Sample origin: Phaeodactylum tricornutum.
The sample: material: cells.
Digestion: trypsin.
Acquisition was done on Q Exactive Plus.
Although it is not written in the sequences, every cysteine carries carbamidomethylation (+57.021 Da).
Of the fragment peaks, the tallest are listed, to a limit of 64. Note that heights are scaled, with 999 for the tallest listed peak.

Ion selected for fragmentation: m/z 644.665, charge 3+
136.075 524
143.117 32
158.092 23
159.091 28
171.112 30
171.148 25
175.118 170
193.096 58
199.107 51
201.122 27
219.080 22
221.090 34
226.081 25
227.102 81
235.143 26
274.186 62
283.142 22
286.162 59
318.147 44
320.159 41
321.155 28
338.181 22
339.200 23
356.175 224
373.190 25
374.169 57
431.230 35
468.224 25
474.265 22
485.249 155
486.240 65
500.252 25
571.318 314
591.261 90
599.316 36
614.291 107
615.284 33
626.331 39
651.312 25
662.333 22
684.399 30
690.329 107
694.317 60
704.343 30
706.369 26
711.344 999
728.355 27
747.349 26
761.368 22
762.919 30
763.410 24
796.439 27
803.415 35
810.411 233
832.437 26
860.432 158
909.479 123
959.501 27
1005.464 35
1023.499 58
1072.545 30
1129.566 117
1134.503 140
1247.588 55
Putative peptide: VAM[+15.9949]LCVIGYVVPEFYR
Conf.: near certain
Alternatives: none close
Chemical formula: C90H138N20O23S2 | Explained intensity: 76% | Bond coverage: 14 of 15 | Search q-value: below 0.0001
Assigned peaks:
136.075 524 immonium Y
143.117 32 a(2)
158.092 23 y(1)-NH3
159.091 28 n/a
171.112 30 b(2)
171.148 25 n/a
175.118 170 y(1)
193.096 58 int(GY-CO)
199.107 51 int(PE-CO)
201.122 27 n/a
219.080 22 int(AM[+15.9949])
221.090 34 int(GY)
226.081 25 n/a
227.102 81 int(PE)
235.143 26 n/a
274.186 62 n/a
283.142 22 n/a
286.162 59 n/a
318.147 44 b(3)
320.159 41 int(GYV)
321.155 28 y(2)-NH3
338.181 22 y(2)
339.200 23 n/a
356.175 224 y(5)++
373.190 25 int(LCV)
374.169 57 int(PEF)
431.230 35 b(4)
468.224 25 y(3)-NH3
474.265 22 n/a
485.249 155 y(3)
486.240 65 n/a
500.252 25 n/a
571.318 314 n/a
591.261 90 b(5)
599.316 36 n/a
614.291 107 y(4)
615.284 33 n/a
626.331 39 b(6)-CH4SO
651.312 25 n/a
662.333 22 a(6)
684.399 30 n/a
690.329 107 b(6)
694.317 60 y(5)-NH3
704.343 30 n/a
706.369 26 n/a
711.344 999 y(5)
728.355 27 n/a
747.349 26 n/a
761.368 22 n/a
762.919 30 n/a
763.410 24 n/a
796.439 27 b(8)-CH4SO
803.415 35 b(7)
810.411 233 y(6)
832.437 26 a(8)
860.432 158 b(8)
909.479 123 y(7)
959.501 27 b(9)-CH4SO
1005.464 35 n/a
1023.499 58 b(9)
1072.545 30 y(8)
1129.566 117 y(9)
1134.503 140 n/a
1247.588 55 n/a